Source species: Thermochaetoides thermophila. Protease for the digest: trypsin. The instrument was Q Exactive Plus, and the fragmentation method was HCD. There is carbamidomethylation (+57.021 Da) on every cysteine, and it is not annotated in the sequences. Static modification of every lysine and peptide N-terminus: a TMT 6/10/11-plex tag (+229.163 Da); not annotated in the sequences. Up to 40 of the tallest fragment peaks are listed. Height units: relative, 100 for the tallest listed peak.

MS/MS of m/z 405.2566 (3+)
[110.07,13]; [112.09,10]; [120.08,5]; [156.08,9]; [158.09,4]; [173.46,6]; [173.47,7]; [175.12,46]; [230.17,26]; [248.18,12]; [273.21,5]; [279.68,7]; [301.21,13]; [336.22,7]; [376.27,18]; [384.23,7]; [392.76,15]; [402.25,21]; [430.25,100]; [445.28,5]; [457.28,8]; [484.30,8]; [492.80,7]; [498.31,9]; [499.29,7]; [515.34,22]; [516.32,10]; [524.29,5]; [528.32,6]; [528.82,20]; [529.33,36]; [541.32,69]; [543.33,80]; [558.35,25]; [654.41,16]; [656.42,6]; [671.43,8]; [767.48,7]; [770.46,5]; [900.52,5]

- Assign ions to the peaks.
  175.12 (y1 +R), 558.35 (y5), 279.68 (y5^2+), 671.43 (y6 +I), 336.22 (y6^2+), 392.76 (y7^2+ +L), 457.28 (y8^2+ +E), 301.21 (b1 +A), 430.25 (b2 +E), 543.33 (b3 +L), 656.42 (b4 +I), 770.46 (b6 +GG), 158.09 (y1-NH3), 484.30 (y4-NH3), 541.32 (y5-NH3), 654.41 (y6-NH3), 767.48 (y7-NH3), 273.21 (a1), 402.25 (a2), 515.34 (a3), 384.23 (internal GGLR), 112.09 (imm R-NH3), 230.17 (whole tag)

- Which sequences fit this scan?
  #1 AELIGGLRR (99%)

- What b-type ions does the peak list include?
  b1, b2, b3, b4 and b6.

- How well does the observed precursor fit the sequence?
  m/z calculated: 405.2575. Resulting error: -2.1 ppm.